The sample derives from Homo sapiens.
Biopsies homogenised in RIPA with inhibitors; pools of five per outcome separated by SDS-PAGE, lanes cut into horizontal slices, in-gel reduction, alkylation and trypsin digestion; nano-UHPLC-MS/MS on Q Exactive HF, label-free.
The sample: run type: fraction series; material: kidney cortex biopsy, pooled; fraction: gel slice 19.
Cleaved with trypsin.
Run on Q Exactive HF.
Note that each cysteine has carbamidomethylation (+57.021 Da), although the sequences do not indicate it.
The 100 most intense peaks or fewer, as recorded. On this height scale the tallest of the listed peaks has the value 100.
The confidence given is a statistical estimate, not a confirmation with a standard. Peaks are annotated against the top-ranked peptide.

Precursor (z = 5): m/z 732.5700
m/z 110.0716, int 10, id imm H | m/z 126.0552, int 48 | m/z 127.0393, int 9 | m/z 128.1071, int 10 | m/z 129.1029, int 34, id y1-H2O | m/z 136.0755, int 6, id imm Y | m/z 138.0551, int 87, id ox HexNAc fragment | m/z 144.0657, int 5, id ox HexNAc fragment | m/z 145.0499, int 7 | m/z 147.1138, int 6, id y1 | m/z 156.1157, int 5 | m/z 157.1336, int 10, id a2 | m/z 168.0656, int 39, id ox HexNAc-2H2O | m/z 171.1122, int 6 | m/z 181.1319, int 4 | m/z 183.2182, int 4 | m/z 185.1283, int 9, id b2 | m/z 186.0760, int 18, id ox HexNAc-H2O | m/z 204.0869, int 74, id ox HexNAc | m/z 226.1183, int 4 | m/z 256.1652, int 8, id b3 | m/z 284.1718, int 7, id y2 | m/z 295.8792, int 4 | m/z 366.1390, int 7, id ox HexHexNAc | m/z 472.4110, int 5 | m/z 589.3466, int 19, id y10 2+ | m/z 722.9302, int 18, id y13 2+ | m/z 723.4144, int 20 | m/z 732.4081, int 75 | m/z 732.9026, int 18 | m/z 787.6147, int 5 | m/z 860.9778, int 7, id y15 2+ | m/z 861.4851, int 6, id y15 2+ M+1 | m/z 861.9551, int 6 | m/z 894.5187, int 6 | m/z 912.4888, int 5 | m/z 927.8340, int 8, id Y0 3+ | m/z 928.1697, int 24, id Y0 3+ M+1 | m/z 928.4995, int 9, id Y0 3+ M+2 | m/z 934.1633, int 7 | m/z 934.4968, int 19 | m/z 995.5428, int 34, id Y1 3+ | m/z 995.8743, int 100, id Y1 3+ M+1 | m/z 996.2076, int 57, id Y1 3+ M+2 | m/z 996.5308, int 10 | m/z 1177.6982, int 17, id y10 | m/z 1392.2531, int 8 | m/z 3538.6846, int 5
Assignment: ALAYGEKNLTFEGPLPEKIELLAHK carrying about 876 Da of N-glycan of unsettled composition, taking the precursor as the M+1 isotope peak
Conf.: probable, 90%
Also possible: none found
Observed mass: 3657.814 Da